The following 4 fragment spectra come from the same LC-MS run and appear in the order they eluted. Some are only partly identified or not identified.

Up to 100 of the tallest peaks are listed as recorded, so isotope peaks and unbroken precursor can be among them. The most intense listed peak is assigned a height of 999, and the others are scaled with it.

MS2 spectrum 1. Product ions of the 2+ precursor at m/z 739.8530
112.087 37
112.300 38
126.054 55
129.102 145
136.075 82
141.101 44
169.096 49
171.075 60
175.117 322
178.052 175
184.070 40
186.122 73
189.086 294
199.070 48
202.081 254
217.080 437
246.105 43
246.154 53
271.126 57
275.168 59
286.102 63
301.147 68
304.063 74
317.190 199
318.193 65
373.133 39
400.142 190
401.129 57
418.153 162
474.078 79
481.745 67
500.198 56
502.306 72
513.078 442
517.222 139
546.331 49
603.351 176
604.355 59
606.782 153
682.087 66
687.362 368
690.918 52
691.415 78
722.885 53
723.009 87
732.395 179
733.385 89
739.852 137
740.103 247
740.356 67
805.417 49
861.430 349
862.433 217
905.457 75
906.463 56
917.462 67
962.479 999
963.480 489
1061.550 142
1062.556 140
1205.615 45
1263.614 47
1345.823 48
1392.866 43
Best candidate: SESNVTEETK[Carbamidomethyl]AAR
Confidence: 75%
Other possibilities: another sequence or form [25%]
Labelled peaks: Imm-R-NH3 = 112.087, y1 = 175.117, internal SN-H2O = 184.070, a2 = 189.086, b2-H2O = 199.070, internal SN = 202.081, b2 = 217.080, y2 = 246.154, b3-H2O = 286.102, internal SNV = 301.147, y3 = 317.190, y3 13C = 318.193, b4-H2O = 400.142, b4-NH3 = 401.129, b4 = 418.153, y8++ = 481.745, b5-NH3 = 500.198, y4 = 502.306, b5 = 517.222, y5 = 603.351, y5 13C = 604.355, y6 = 732.395, prec++ = 739.852, prec++ 13C = 740.356, y7 = 861.430, y7 13C = 862.433, y8 = 962.479, y8 13C = 963.480, y9 = 1061.550, y9 13C = 1062.556

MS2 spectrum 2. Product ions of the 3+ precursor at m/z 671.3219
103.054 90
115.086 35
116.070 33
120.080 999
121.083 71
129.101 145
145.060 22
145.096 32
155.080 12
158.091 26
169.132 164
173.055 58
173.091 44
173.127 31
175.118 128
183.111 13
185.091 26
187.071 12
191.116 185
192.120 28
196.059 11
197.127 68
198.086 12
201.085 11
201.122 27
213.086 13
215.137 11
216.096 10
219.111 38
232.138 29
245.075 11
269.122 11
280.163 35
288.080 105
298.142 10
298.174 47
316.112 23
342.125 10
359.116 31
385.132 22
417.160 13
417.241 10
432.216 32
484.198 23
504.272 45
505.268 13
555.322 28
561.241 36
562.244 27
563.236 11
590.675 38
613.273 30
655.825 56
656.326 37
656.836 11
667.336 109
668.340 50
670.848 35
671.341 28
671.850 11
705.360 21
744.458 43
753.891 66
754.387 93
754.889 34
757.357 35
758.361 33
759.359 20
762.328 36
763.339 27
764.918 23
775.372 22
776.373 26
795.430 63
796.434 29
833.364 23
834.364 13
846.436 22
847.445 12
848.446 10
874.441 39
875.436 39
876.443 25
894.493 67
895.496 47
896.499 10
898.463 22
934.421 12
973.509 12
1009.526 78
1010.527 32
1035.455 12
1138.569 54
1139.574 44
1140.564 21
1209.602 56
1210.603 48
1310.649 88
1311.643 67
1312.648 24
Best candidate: FAN[Deamidated]GDPVTAEDVKYSIER
Confidence: 90%
Other possibilities: n/a
Elemental formula: C88H134N22O32
Explained intensity: 74%
Source protein: Lipoprotein oligopeptide binding protein (SCO1655, Q9RJ53)
Labelled peaks: Imm-F = 120.080, Imm-F 13C = 121.083, internal N[Deamidated]G-CO = 145.060, internal TA-CO = 145.096, internal TA-H2O = 155.080, y1-NH3 = 158.091, internal PV-CO = 169.132, internal N[Deamidated]G = 173.055, internal TA = 173.091, internal VT-CO = 173.127, y1 = 175.118, internal VT-H2O = 183.111, internal DP-CO = 185.091, internal AN[Deamidated] = 187.071, a2 = 191.116, a2 13C = 192.120, internal PV = 197.127, internal AE = 201.085, internal VT = 201.122, internal DP = 213.086, b2 = 219.111, internal ED = 245.075, internal PVT-H2O = 280.163, internal N[Deamidated]GD = 288.080, internal PVT = 298.174, internal AED = 316.112, internal AN[Deamidated]GD = 359.116, internal N[Deamidated]GDP = 385.132, internal TAED = 417.160, y3 = 417.241, y4 = 504.272, y8++ = 505.268, y11++ = 655.825, y11++ 13C = 656.326, y5 = 667.336, y5 13C = 668.340, y12++ = 705.360, y13++ = 753.891, y13++ 13C = 754.387, y13++ 13C2 = 754.889, y6 = 795.430, y6 13C = 796.434, y7 = 894.493, y7 13C = 895.496, y7 13C2 = 896.499, y8 = 1009.526, y8 13C = 1010.527, y9 = 1138.569, y9 13C = 1139.574, y10 = 1209.602, y10 13C = 1210.603, y11 = 1310.649, y11 13C = 1311.643, y11 13C2 = 1312.648

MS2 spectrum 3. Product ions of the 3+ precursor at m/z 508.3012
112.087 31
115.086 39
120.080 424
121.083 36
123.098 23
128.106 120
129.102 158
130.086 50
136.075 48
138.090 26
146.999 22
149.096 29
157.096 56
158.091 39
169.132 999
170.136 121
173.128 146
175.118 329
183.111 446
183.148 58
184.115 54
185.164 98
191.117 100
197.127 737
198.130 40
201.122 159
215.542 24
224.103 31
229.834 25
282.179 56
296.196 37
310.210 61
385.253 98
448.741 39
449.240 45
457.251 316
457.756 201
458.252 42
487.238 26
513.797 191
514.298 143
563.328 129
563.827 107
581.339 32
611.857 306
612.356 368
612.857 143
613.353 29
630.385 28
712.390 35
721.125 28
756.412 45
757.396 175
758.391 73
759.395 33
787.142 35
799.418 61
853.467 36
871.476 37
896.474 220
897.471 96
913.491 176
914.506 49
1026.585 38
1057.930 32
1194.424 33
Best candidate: VTVPVLPSGMRPLR at M+1
Confidence: 99%
Other possibilities: n/a
Elemental formula: C68H120N20O17S
Explained intensity: 74%
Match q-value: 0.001
Source protein: Secreted protein (SCO3582, Q9X935)
Labelled peaks: Imm-R-NH3 = 112.087, y1-NH3 = 158.091, internal VP-CO = 169.132, internal VP-CO 13C = 170.136, a2 = 173.128, y1 = 175.118, b2-H2O = 183.111, b2-H2O 13C = 184.115, internal VP = 197.127, internal VP 13C = 198.130, b2 = 201.122, b3-H2O = 282.179, internal VPV = 296.196, internal PVL = 310.210, y3 = 385.253, y8-NH3++ = 448.741, y8-NH3++ 13C = 449.240, y8++ = 457.251, y8++ 13C = 457.756, y9++ = 513.797, y9++ 13C = 514.298, y10++ = 563.328, y10++ 13C = 563.827, y11++ = 611.857, y11++ 13C = 612.356, y11++ 13C2 = 612.857, y11++ 13C3 = 613.353, y6-NH3 = 712.390, y7-NH3 = 799.418, y8-NH3 = 896.474, y8-NH3 13C = 897.471, y8 = 913.491, y9 = 1026.585

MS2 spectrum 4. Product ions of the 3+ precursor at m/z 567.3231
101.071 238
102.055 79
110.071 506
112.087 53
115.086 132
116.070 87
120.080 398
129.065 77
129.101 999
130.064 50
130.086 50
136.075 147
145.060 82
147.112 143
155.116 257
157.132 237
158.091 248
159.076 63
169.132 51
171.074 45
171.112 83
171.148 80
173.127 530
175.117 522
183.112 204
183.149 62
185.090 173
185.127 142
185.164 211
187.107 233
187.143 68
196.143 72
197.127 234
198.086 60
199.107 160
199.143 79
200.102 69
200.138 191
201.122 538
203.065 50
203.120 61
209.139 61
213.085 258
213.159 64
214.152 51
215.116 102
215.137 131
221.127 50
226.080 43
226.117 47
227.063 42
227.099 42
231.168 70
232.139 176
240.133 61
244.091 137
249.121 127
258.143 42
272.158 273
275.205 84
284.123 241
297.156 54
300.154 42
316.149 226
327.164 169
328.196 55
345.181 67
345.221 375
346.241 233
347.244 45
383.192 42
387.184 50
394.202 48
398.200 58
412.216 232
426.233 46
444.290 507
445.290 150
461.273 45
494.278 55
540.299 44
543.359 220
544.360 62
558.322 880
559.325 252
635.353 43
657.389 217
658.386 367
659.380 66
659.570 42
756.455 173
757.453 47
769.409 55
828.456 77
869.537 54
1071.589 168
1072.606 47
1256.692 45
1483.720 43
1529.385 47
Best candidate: SGVTVAISDIVVPDAKK at M+1
Confidence: 99%
Other possibilities: n/a
Elemental formula: C75H131N19O25
Explained intensity: 25%
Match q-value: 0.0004
Source protein: DNA-directed RNA polymerase subunit beta' (rpoC, Q8CJT1)
Labelled peaks: y1-H2O = 129.101, y1-NH3 = 130.086, b2 = 145.060, y1 = 147.112, b3-H2O = 226.117, y2 = 275.205, b4-H2O = 327.164, b4 = 345.181, y3 = 346.241, y3 13C = 347.244, b5-H2O = 426.233, y4 = 461.273, y5 = 558.322, y5 13C = 559.325, y6 = 657.389, y7 = 756.455, y7 13C = 757.453, y8 = 869.537, y10 = 1071.589

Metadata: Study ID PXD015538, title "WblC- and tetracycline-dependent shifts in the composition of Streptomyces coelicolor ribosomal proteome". Taxonomy: Streptomyces coelicolor A3(2). The study tests whether the antibiotic-responsive transcription factor WblC (WhiB7) changes the protein composition of ribosomes during tetracycline stress in Streptomyces coelicolor. 70S ribosome fractions from untreated wild type, tetracycline-treated wild type and tetracycline-treated ΔwblC cells were compared by label-free quantitative proteomics. Conditions of this sample: strain: A3(2); material: 70S ribosome fraction; genotype: wild type; treatment: untreated. Proteolytic enzyme: trypsin. Acquisition details: instrument Q Exactive, fragmentation HCD.